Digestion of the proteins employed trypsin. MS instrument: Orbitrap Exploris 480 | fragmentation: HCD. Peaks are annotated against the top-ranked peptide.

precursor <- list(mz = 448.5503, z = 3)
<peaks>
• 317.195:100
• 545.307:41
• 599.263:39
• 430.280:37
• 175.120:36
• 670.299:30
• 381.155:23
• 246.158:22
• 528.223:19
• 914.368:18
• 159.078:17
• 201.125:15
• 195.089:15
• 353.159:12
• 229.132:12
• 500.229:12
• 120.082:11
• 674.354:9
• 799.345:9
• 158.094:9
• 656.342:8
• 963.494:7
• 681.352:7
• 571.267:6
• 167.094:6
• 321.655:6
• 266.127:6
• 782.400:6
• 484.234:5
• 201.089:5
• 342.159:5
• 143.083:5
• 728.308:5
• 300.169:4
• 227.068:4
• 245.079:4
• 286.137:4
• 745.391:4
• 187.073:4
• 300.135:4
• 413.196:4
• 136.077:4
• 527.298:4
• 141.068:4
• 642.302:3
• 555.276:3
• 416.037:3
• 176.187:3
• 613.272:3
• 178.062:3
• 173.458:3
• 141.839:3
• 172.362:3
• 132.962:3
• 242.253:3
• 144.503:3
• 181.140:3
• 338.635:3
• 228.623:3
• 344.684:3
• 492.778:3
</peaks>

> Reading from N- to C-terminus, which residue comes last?
Arginine [R].

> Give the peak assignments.
175.120 [y1]; 246.158 [y2]; 317.195 [y3]; 430.280 [y4]; 545.307 [y5]; 674.354 [y6]; 745.391 [y7]; 963.494 [y9]; 187.073 [b2]; 381.155 [b4]; 528.223 [b5]; 599.263 [b6]; 300.135 [b6^2+]; 670.299 [b7]; 799.345 [b8]; 914.368 [b9]; 158.094 [y1-17]; 229.132 [y2-17]; 300.169 [y3-17]; 527.298 [y5-18]; 656.342 [y6-18]; 159.078 [a2]; 353.159 [a4]; 500.229 [a5]; 571.267 [a6]; 642.302 [a7]; 143.083 [internal AA]; 167.094 [internal GH-28]; 195.089 [internal GH]; 201.089 [internal AE]; 227.068 [internal ED-18]; 245.079 [internal ED]; 266.127 [internal AGH]; 342.159 [internal GHF]; 413.196 [internal AGHF]; 120.082 [immonium F]

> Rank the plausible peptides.
DAGHFAAEDIAAR
Certainty: confident